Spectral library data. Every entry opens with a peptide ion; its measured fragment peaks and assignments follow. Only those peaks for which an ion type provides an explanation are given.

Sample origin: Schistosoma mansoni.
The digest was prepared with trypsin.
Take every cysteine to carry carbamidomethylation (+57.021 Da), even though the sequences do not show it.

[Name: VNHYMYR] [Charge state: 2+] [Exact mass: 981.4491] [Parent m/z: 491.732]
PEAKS
72.081; 40 = V immonium / 110.071; 100 = H immonium / 136.075; 32 = Y immonium / 158.092; 8 = y1-NH3+ / 175.119; 41 = y1+ / 321.154; 9 = y2-NH3+ / 334.150; 5 = b3-NH3+ / 338.182; 6 = y2+
469.222; 20 = y3+ / 769.341; 22 = y5+ / 866.359; 7 = y6-NH3+
Estimated probability: 99%

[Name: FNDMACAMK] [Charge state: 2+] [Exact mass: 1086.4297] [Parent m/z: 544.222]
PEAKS
84.081; 9 = K-NH3 immonium / 87.056; 1 = N immonium / 88.040; 1 = D immonium / 120.081; 100 = F immonium / 129.102; 11 = y1-H2O+ / 130.086; 5 = y1-NH3+ / 133.043; 2 = C(cam) immonium / 147.113; 10 = y1+
219.080; 1 = int. DM-CO / 230.078; 3 = int. ND / 232.075; 4 = int. AC / 234.124; 2 = a2+ / 245.092; 7 = b2-NH3+ / 247.075; 3 = int. DM / 262.118; 5 = b2+ / 278.153; 7 = y2+
303.112; 6 = int. ACA / 318.112; 3 = int. DMA / 349.190; 8 = y3+ / 360.119; 8 = b3-NH3+ / 363.115; 4 = int. MAC / 377.146; 5 = b3+ / 405.156; 1 = y7-NH3++ / 432.156; 2 = int. NDMA
434.154; 2 = int. MACA / 478.143; 1 = int. DMAC / 509.221; 13 = y4+ / 580.258; 21 = y5+ / 711.299; 10 = y6+ / 826.324; 15 = y7+ / 923.341; 4 = y8-NH3+ / 940.366; 9 = y8+
Estimated probability: 99%